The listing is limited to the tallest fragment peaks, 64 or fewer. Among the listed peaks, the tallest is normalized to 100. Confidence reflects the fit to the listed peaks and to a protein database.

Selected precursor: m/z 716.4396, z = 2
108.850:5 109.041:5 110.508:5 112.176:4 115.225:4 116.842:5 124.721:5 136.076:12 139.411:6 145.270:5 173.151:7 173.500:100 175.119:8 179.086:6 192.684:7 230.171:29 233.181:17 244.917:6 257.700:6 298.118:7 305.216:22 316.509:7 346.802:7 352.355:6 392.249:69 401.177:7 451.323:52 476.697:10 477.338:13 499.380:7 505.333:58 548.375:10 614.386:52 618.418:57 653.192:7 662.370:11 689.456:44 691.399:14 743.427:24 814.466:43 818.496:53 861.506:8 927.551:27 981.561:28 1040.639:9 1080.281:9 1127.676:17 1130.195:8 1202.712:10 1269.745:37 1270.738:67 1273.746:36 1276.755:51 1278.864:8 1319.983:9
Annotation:
451.32 y(1)
614.39 y(2)
743.43 y(3)
814.47 y(4)
927.55 y(5)
1040.64 y(6)
392.25 b(1)
505.33 b(2)
618.42 b(3)
689.46 b(4)
818.50 b(5)
981.56 b(6)
477.34 a(2)
136.08 Imm-Y
305.22 intact tag
Proposed peptide: [TMTpro]-SILAEYK[TMTpro]
Assignment confidence: very strong, 99%
Modified residues: a TMTpro tag on the N-terminus and a TMTpro tag on K7 | Molecular formula: C54[13C]14H112N10[15N]4O18 | Matched intensity: 49% | From protein: Developmentally-regulated GTP-binding protein 1 (Drg1, P32233) | Protein positions: 207-213 | Taxon: Mus musculus

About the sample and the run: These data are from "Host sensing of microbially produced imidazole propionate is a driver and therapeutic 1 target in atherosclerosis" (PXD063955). In terms of species, the sample is from Mus musculus. Cells lysed in 2% SDS/TCEP buffer with protease and phosphatase inhibitors, boiled, clarified; protein digested and analysed by LC-MS/MS on an Orbitrap Fusion, likely isobaric-labelled multiplexes with peptide fractions. The protease here was trypsin. Instrument = Orbitrap Fusion; fragmentation = HCD.